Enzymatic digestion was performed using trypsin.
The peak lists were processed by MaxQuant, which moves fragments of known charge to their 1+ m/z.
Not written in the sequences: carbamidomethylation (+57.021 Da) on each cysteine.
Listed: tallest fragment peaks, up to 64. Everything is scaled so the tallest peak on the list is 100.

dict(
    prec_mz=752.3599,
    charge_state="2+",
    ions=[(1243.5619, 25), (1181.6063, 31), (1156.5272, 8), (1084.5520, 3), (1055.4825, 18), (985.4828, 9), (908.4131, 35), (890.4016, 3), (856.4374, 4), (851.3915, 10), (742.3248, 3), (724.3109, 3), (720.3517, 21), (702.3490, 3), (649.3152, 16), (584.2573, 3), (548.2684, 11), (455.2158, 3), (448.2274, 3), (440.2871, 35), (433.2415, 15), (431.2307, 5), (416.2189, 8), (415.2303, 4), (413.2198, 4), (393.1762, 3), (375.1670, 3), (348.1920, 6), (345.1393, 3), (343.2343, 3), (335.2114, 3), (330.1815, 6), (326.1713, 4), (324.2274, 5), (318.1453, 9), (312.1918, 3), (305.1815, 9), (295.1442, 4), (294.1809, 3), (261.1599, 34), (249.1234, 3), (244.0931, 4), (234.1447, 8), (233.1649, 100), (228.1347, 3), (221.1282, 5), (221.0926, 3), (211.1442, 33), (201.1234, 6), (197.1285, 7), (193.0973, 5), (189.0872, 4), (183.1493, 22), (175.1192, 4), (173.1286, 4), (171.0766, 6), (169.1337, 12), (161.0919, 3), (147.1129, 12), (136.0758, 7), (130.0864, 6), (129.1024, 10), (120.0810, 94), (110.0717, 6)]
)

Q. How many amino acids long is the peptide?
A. Length: 14 residues.

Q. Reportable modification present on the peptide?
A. No, none to report.

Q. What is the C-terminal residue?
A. Lysine, i.e. K.

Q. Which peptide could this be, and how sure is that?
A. FISTFGMATDQASK (99%)

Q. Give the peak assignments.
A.
147.1129 → y1
234.1447 → y2
305.1815 → y3
433.2415 → y4
548.2684 → y5
649.3152 → y6
720.3517 → y7
851.3915 → y8
908.4131 → y9
1055.4825 → y10
1156.5272 → y11
1243.5619 → y12
261.1599 → b2
348.1920 → b3
129.1024 → y1-H2O
130.0864 → y1-NH3
415.2303 → y4-H2O
890.4016 → y9-H2O
330.1815 → b3-H2O
431.2307 → b4-H2O
233.1649 → a2
161.0919 → ST-CO internal
171.0766 → ST-H2O internal
173.1286 → IS-CO internal
189.0872 → ST internal
201.1234 → IS internal
221.1282 → TF-CO internal
244.0931 → DQ internal
249.1234 → TF internal
345.1393 → TDQ internal
393.1762 → STFG internal
120.0810 → immonium F